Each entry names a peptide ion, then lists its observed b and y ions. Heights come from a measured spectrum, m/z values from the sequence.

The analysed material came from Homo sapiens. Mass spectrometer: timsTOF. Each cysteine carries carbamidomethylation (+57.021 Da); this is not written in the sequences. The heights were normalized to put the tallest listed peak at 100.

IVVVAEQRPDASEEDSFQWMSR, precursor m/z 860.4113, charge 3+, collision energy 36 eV
312.228 59 b3, 411.297 41 b4, 579.271 41 y4, 707.329 7 y5, 736.809 51 y12 2+
854.398 56 y6, 863.418 100 b16 2+, 895.536 31 b8, 941.430 18 y7, 984.929 22 y16 2+
1000.982 37 b18 2+, 1049.450 31 y17 2+, 1084.969 79 y18 2+, 1134.503 60 y19 2+, 1184.037 51 y20 2+
1233.571 10 y21 2+

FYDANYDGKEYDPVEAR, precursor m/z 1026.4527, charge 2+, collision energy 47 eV
246.156 72 y2, 311.139 83 b2, 375.199 81 y3, 426.166 31 b3, 497.203 100 b4
571.320 64 y5, 686.347 25 y6, 774.309 56 b6, 849.410 74 y7, 889.336 64 b7
978.453 68 y8, 1074.453 48 b9, 1106.548 26 y9, 1278.596 33 y11, 1481.586 65 b12

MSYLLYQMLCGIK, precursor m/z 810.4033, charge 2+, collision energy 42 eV
317.218 50 y3, 382.143 71 b3, 477.249 28 y4, 495.227 65 b4, 590.333 45 y5
608.311 42 b5, 721.374 69 y6, 849.432 100 y7, 899.433 18 b7, 1012.495 88 y8
1030.474 61 b8, 1125.579 30 y9, 1238.664 28 y10

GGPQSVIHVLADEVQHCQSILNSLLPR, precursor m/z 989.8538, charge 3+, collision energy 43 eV
340.162 70 b4, 526.262 38 b6, 776.405 26 b8, 812.499 48 y7, 897.470 52 y15 2+
914.444 53 b17 2+, 925.583 7 y8, 990.502 100 y17 2+, 1059.595 16 b11

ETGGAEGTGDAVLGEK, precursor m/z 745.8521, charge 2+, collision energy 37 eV
276.155 100 y2, 333.177 10 y3, 345.140 20 b4, 416.178 83 b5, 446.261 98 y4
545.220 61 b6, 545.329 25 y5, 602.242 50 b7, 616.366 51 y6, 731.393 93 y7
788.415 77 y8, 875.338 61 b10, 889.463 46 y9, 946.375 9 b11, 946.484 90 y10
1045.443 59 b12, 1075.527 40 y11, 1146.564 43 y12

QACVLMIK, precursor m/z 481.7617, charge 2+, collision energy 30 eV
260.197 55 y2, 360.134 40 b3, 391.237 68 y3, 459.202 75 b4, 504.321 100 y4
572.286 27 b5, 603.390 83 y5, 763.420 67 y6, 834.458 25 y7